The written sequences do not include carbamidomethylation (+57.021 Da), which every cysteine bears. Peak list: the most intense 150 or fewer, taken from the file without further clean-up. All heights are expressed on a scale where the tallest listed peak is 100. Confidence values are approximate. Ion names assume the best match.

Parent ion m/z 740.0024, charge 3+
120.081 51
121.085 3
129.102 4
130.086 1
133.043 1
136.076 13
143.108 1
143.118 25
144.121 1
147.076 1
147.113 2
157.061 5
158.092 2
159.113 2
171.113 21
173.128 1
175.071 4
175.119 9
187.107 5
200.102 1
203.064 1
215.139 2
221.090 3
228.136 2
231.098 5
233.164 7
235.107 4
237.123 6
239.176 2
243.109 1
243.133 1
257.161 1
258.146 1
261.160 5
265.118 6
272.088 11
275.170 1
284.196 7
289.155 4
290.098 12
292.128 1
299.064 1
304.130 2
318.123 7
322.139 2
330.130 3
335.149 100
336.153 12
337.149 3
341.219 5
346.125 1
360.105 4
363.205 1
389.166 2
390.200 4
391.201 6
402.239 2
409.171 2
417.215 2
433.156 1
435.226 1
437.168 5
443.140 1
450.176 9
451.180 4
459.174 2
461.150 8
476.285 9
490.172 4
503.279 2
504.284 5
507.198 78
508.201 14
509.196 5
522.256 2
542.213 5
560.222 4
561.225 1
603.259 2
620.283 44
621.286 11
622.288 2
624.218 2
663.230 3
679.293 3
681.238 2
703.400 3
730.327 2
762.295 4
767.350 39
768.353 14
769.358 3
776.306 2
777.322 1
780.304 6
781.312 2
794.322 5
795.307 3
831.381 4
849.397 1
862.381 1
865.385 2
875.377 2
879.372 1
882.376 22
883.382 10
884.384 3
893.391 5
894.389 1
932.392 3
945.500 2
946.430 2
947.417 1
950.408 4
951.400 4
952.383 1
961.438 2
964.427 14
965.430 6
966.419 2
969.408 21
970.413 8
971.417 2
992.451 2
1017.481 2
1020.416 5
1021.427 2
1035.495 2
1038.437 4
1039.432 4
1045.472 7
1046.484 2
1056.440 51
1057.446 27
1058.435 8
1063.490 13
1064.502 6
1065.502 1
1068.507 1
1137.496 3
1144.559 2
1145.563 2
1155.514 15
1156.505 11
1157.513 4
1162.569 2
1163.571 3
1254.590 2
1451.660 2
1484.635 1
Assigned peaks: 175.12 is y1; 335.15 is y2; 450.18 is y3; 507.20 is y4; 620.28 is y5; 767.35 is y6; 882.38 is y7; 969.41 is y8; 1056.44 is y9; 1155.51 is y10; 1254.59 is y11; 1484.64 is y13; 171.11 is b2; 284.20 is b3; 341.22 is b4; 504.28 is b5; 849.40 is b8; 964.43 is b9; 1063.49 is b10; 1162.57 is b11; 1451.66 is b14; 158.09 is y1-NH3; 318.12 is y2-NH3; 490.17 is y4-NH3; 603.26 is y5-NH3; 951.40 is y8-H2O; 952.38 is y8-NH3; 1038.44 is y9-H2O; 1137.50 is y10-H2O; 831.38 is b8-H2O; 1045.47 is b10-H2O; 1144.56 is b11-H2O; 143.12 is a2; 476.29 is a5; 1035.50 is a10; 147.08 is internal SS-CO; 157.06 is internal SS-H2O; 159.11 is internal VS-CO; 175.07 is internal SS; 187.11 is internal VS; 203.06 is internal SD; 221.09 is internal GY; 231.10 is internal TE; 233.16 is internal FI-CO; 237.12 is internal YT-CO; 261.16 is internal FI; 265.12 is internal YT; 272.09 is internal SSD-H2O; 290.10 is internal SSD; 304.13 is internal GYT-H2O; 322.14 is internal GYT; 330.13 is internal DDV; 346.13 is internal TED; 360.11 is internal EDD; 389.17 is internal VSSD; 435.23 is internal LGYT; 437.17 is internal SSDF; 451.18 is internal GYTE; 459.17 is internal EDDV; 461.15 is internal TEDD; 120.08 is imm F; 133.04 is imm C(cam); 136.08 is imm Y; 121.09 is imm F M+1; 144.12 is a2 M+1; 336.15 is y2 M+1; 508.20 is y4 M+1; 621.29 is y5 M+1; 622.29 is y5 M+2; 768.35 is y6 M+1; 769.36 is y6 M+2; 883.38 is y7 M+1; 884.38 is y7 M+2; 965.43 is b9 M+1; 970.41 is y8 M+1; 971.42 is y8 M+2; 1039.43 is y9-H2O M+1; 1046.48 is b10-H2O M+1; 1057.45 is y9 M+1; 1064.50 is b10 M+1; 1065.50 is b10 M+2; 1145.56 is b11-H2O M+1
Likeliest peptide: GILGYTEDDVVSSDFIGDCR (confidence 0.99)
Formula: C94H144N24O36S
Calculated mass: 2216.9896 Da
Mass error: -1.9 ppm
Explained intensity: 83%
Bonds covered: 17 of 19
Measured neutral mass: 2216.985 Da

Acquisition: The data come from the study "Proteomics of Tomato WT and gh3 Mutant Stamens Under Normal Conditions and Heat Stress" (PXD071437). Sample species: Solanum lycopersicum. Experimental condition: strain: Micro-Tom; material: stamens from 10 mm floral buds. The protein sample was treated with trypsin for digestion. Measured on Q Exactive.